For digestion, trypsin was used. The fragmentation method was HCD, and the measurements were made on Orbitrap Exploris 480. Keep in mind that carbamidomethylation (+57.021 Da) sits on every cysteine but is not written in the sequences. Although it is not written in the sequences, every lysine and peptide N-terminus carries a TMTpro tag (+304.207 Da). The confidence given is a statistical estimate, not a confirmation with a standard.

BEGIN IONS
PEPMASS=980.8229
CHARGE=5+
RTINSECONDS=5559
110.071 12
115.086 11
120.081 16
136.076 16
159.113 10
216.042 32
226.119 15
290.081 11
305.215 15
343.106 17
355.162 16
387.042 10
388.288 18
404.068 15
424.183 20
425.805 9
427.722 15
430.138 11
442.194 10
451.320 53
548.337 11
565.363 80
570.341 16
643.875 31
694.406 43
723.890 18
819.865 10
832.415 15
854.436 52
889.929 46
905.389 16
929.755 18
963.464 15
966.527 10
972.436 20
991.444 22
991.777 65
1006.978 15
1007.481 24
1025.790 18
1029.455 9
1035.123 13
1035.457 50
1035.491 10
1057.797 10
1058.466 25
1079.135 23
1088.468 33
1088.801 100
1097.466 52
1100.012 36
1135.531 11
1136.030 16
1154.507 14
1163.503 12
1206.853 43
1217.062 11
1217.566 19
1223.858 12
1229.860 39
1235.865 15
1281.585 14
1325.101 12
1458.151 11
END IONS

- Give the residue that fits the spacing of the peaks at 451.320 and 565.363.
  The gap is 114.043, which matches asparagine (N), residue mass 114.043.

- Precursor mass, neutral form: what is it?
  4899.078 Da, i.e. (m/z − 1.00728) × 5.

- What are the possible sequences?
  LKCEFCGCDFSGEAYESHEGMCPQESVY[Phospho]CENK (prob. 99%)

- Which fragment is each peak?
  110.071 is imm. H; 120.081 is imm. F; 136.076 is imm. Y; 216.042 is imm. Y(ph); 226.119 is int PQ; 290.081 is int CE; 305.215 is whole tag; 343.106 is int VY[Phospho]; 355.162 is int PQE; 404.068 is int Y[Phospho]C; 425.805 is b2++; 427.722 is y4++; 430.138 is int SVY[Phospho]; 442.194 is int PQES; 451.320 is y1+; 548.337 is y2-NH3+; 565.363 is y2+; 570.341 is b4++; 643.875 is b5++; 694.406 is y3+; 723.890 is b6++; 832.415 is b8++; 854.436 is y4+; 889.929 is b9++; 963.464 is b10++; 972.436 is b19+++; 991.444 is b20+++; 991.777 is b20+++ iso1; 1006.978 is b11++; 1007.481 is b11++ iso1; 1035.123 is b21+++; 1035.491 is b12++; 1088.468 is b22+++; 1088.801 is b22+++ iso1; 1097.466 is y5+; 1100.012 is b13++; 1135.531 is b14++; 1136.030 is b14++ iso1; 1163.503 is b24+++; 1217.062 is b15++; 1217.566 is b15++ iso1; 1281.585 is b16++; 1325.101 is b17++; 1458.151 is b19++